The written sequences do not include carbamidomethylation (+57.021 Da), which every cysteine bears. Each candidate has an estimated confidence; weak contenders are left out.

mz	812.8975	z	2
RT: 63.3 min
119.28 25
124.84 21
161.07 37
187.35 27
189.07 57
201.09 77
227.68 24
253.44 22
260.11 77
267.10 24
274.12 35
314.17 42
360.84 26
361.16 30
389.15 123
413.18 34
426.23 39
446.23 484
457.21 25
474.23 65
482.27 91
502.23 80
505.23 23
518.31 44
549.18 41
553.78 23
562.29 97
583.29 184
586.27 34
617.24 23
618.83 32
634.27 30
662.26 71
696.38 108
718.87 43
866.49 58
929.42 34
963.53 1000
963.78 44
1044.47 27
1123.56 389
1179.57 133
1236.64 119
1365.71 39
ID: GMAELCPGLLHPSSR
Confidence: high, 99%
Next best: n/a
PTMs: only the fixed ones | Calculated monoisotopic mass: 1623.7861 Da | Precursor mass error: -3.5 ppm | Bond coverage: 9 of 14 | Protein match: Ribonuclease inhibitor (RNH1, P13489) | Residues: 243-257 | Species: Homo sapiens | Precursor neutral mass: 1623.780 Da
Matched peaks: 446.23: y4+; 583.29: y5+; 696.38: y6+; 866.49: y8+; 963.53: y9+; 482.27: y9++; 1123.56: y10+; 562.29: y10++; 1236.64: y11+; 618.83: y11++; 1365.71: y12+; 718.87: y13++; 189.07: b2+; 260.11: b3+; 389.15: b4+; 502.23: b5+; 662.26: b6+; 929.42: b9+; 1179.57: b11+; 553.78: y10-NH3++; 161.07: a2+; 361.16: a4+; 634.27: a6+; 201.09: internal AE; 274.12: internal LC; 314.17: internal AEL; 518.31: internal PGLLH

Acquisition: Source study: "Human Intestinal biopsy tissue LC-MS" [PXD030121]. Sample source (organism): Homo sapiens. Conditions of this sample: material: colon biopsy tissue; clinical group: severe ulcerative colitis; treatment: none (no infliximab history). enzyme=trypsin. Mass spectrometer Orbitrap Exploris 480, fragmentation HCD.